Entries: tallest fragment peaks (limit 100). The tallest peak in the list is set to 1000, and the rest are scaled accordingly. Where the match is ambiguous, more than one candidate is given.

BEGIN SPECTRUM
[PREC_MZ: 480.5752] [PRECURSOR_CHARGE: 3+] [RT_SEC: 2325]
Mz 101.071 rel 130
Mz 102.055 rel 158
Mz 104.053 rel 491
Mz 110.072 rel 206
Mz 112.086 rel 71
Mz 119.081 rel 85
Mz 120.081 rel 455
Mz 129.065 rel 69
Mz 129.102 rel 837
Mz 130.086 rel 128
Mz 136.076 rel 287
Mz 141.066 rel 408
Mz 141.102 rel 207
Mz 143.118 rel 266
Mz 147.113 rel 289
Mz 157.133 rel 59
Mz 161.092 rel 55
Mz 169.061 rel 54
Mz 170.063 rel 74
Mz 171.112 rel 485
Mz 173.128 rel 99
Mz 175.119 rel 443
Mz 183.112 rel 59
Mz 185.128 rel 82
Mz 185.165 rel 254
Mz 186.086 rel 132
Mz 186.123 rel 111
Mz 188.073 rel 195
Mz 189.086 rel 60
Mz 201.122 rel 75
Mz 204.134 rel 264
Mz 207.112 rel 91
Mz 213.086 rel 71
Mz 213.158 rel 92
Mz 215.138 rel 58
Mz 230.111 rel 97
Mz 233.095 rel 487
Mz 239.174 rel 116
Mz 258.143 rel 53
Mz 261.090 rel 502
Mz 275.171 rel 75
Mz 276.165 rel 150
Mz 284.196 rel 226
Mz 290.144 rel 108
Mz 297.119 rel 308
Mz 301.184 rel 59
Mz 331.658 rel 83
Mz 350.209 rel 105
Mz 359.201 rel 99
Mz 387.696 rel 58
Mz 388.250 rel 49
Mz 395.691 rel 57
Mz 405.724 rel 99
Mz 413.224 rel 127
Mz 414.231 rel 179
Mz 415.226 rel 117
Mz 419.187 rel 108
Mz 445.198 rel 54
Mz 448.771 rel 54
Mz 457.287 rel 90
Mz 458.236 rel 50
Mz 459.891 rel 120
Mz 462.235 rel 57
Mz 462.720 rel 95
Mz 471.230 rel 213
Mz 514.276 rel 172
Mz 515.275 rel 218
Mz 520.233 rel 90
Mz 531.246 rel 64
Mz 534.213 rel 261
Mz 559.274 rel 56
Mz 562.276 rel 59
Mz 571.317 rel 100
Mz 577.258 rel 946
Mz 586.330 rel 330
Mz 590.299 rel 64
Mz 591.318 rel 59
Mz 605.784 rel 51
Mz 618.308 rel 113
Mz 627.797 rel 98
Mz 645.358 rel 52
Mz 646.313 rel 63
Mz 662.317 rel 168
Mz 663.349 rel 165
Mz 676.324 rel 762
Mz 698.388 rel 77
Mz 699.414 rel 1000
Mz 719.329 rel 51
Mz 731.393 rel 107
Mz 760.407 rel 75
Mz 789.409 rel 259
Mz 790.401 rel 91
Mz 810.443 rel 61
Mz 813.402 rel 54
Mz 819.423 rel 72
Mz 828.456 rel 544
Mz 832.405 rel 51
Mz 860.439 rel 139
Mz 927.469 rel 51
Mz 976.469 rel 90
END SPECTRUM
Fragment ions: y1 (175.119); y2 (290.144); y3 (419.187); y4 (534.213); y5 (719.329); y6 (832.405); y8 (976.469); y9++ (562.276); y10++ (605.784); b6-H2O (590.299); immonium E (102.055); immonium R-NH3 (112.086); immonium F (120.081)
Interpretation: KTSFGSLK[Carbamidomethyl]DEDR
Estimated probability: 30%
Other candidates: something unlisted (70%)
Measured neutral mass: 1438.704 Da

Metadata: Sample source (organism): Mus musculus. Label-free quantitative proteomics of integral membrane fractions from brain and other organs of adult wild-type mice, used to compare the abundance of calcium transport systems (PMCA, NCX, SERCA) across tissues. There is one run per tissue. Experimental condition: genotype: wild type; material: heart; extract: integral membrane fraction (carbonate-extracted); time: adult. Enzymatic digestion was performed using trypsin.